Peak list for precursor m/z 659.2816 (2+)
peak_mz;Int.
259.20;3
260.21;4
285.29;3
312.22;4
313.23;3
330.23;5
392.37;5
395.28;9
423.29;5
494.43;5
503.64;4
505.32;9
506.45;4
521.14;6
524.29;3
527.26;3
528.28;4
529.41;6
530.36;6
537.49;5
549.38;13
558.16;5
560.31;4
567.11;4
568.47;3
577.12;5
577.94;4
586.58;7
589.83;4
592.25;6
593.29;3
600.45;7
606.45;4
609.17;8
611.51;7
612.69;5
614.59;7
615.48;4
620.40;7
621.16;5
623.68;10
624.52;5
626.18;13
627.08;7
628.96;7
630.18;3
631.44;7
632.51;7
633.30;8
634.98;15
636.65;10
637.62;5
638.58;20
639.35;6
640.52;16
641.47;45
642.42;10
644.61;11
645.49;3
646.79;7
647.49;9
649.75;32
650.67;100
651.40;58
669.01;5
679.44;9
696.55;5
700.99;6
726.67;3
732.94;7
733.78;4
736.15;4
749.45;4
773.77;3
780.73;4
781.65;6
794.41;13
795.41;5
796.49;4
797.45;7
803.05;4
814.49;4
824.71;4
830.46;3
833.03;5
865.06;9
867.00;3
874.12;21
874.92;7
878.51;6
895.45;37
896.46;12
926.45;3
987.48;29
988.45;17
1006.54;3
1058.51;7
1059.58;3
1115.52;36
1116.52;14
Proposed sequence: AMGYTDSAEGSTK
Reliability: 99%
Modifications: none
Precursor mass error: -5.2 ppm
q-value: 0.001
Neutral mass: 1316.549 Da
Order not shown by the fragments: G10-K13
Peak annotations: b3 (260.21) | y4 (392.37) | a4 (395.28) | b4 (423.29) | b5 (524.29) | y11-H2O 2+ (549.38) | y6 (592.25) | y6 13C (593.29) | y12 2+ (623.68) | parent-H2O 2+ (650.67) | y7 (679.44) | y8 (794.41) | y8 13C (795.41) | b8 (797.45) | y9 (895.45) | y9 13C (896.46) | b9 (926.45) | y10 (1058.51) | y10 13C (1059.58) | y11 (1115.52) | y11 13C (1116.52)

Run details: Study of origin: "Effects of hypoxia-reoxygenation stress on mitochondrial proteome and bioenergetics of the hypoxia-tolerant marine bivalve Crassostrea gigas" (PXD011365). The sample is from Magallana gigas. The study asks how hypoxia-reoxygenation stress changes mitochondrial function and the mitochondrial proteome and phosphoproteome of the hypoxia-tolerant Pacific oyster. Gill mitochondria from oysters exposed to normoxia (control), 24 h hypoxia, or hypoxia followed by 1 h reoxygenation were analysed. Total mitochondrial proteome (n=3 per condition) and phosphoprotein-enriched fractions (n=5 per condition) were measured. Cleavage enzyme: trypsin. The fragment scans are low resolution (about ±0.5 m/z).